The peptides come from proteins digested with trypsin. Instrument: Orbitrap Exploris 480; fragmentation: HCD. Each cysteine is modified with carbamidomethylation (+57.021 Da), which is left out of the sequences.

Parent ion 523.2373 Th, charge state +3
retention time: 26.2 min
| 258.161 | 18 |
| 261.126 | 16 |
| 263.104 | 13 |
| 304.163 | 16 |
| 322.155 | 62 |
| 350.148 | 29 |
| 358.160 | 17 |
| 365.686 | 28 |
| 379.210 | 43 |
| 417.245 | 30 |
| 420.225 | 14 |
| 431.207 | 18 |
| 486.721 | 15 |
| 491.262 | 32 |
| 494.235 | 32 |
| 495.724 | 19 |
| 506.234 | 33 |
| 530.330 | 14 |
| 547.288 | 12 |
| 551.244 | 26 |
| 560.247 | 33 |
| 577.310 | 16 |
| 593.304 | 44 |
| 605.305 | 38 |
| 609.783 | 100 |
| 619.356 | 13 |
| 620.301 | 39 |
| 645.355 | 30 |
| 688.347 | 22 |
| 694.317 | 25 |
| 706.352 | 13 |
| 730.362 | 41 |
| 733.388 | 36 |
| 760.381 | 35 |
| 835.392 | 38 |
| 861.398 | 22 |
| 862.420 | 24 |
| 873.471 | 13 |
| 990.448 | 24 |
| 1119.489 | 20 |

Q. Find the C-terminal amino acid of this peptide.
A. R, that is, arginine.

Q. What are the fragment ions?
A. {"a2": 322.155, "b2": 350.148, "internal VEE": 358.160, "y6^2+": 365.686, "y3": 379.210, "y7^2+": 431.207, "y8-H2O^2+": 486.721, "y4": 494.235, "y8^2+": 495.724, "y9-H2O^2+": 551.244, "y9^2+": 560.247, "y5": 593.304, "y10^2+": 609.783, "y11-NH3^2+": 694.317, "y6": 730.362, "y7": 861.398, "y8": 990.448, "y9": 1119.489}

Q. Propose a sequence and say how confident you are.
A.
* YWVEEMHVDGFR (confidence 0.99)
Apparently also in the isolation window: AKFEAM[Oxidation]IDDLIER, 3+, precursor 522.93. Ions: y2 304.163, y3 417.245, y4 530.330, b5 547.288, y5 645.355, y6 760.381, y7 873.471